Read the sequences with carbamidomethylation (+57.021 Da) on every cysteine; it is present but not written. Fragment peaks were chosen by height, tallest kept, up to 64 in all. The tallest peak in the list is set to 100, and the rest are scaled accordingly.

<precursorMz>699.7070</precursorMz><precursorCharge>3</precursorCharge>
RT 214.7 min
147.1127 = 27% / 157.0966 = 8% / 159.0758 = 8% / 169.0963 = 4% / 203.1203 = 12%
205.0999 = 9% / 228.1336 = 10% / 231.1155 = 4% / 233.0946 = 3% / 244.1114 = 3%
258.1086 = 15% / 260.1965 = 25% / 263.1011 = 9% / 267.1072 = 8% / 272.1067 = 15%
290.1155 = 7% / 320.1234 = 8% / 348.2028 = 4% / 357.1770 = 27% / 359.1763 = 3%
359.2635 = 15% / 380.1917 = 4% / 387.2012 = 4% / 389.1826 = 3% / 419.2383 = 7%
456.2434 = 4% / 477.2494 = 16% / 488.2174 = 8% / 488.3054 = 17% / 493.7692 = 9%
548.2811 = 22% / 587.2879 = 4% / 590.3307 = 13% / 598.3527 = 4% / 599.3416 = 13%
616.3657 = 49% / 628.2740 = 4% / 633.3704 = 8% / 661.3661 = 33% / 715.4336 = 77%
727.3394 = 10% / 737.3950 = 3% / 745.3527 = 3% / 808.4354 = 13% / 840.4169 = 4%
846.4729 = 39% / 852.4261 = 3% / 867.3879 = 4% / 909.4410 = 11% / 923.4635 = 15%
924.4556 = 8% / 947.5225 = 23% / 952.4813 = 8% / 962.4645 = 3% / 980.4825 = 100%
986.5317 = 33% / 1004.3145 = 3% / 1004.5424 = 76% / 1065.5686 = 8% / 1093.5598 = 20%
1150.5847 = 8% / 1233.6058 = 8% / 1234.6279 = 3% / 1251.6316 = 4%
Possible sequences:
  APLHEIFDGIGTMVQEVLK, probability 99%
PTMs: none
Theoretical neutral mass: 2096.0976 Da
Explained intensity: 90%
Backbone bonds with an ion: 16 of 18
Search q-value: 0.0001
Species: Taeniopygia guttata
Neutral mass: 2096.099 Da
Peak labels:
y1: 147.1127
GT internal: 159.0758
b2: 169.0963
MV-CO internal: 203.1203
TM-CO internal: 205.0999
VQ internal: 228.1336
MV internal: 231.1155
TM internal: 233.0946
QE internal: 258.1086
y2: 260.1965
FD internal: 263.1011
HE internal: 267.1072
GTM-H2O internal: 272.1067
GTM internal: 290.1155
FDG internal: 320.1234
PLH internal: 348.2028
VQE internal: 357.1770
MVQ internal: 359.1763
y3: 359.2635
LHE internal: 380.1917
GTMV internal: 389.1826
b4: 419.2383
VQEV internal: 456.2434
MVQE internal: 488.2174
y4: 488.3054
y9-H2O^2: 493.7692
b5: 548.2811
PLHEI internal: 590.3307
y5-H2O: 598.3527
y5-NH3: 599.3416
y5: 616.3657
a6: 633.3704
b6: 661.3661
y6: 715.4336
PLHEIF internal: 737.3950
b7: 808.4354
y7: 846.4729
b8: 923.4635
y8: 947.5225
a9: 952.4813
b9-H2O: 962.4645
b9: 980.4825
y9-H2O: 986.5317
y9: 1004.5424
a10: 1065.5686
b10: 1093.5598
b11: 1150.5847
b12: 1251.6316

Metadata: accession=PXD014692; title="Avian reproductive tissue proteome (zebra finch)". Species of origin: Taeniopygia guttata. The sample: run type: fraction series; extract: RIPA buffer protein extract, SDS-PAGE in-gel tryptic digest. The protein sample was treated with trypsin for digestion. Acquisition: HCD on Q Exactive.